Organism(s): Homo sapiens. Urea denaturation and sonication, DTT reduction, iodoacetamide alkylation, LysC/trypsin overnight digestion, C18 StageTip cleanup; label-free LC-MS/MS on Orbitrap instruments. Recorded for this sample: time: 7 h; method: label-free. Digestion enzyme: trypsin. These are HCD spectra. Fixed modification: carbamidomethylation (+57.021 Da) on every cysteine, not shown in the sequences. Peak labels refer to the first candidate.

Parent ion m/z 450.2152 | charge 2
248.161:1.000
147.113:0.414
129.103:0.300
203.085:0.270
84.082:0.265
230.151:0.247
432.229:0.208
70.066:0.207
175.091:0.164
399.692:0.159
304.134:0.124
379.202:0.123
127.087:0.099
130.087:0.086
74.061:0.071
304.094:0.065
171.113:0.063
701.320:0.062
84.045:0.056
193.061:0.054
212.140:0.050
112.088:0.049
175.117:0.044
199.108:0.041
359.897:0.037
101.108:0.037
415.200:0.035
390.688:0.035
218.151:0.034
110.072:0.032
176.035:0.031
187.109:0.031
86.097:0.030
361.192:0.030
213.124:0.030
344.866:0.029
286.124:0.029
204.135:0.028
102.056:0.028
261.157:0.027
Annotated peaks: y1 +K (147.11) | y2 +N (261.16) | y6 (701.32) | y7^2 +P (399.69) | b2 +TP (199.11) | y1-H2O (129.10) | y1-NH3 (130.09) | y7-H2O^2 (390.69) | a1 (74.06) | a2 (171.11) | imm P (70.07) | imm K-NH3 (84.08) | imm K (101.11) | imm H (110.07)
Peptide candidates: {"TPSDTHNK": "99%"}
Molecular formula: C36H58N12O15
Calculated mass: 898.4145 Da
Precursor error: +1.5 ppm
Bond coverage: 4 of 7
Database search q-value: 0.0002
Protein: Protein lin-37 homolog (LIN37, Q96GY3)
Position in protein: 47-54
Organism: Homo sapiens
Precursor neutral mass: 898.416 Da
Order not fixed by the main ion series: S3-H6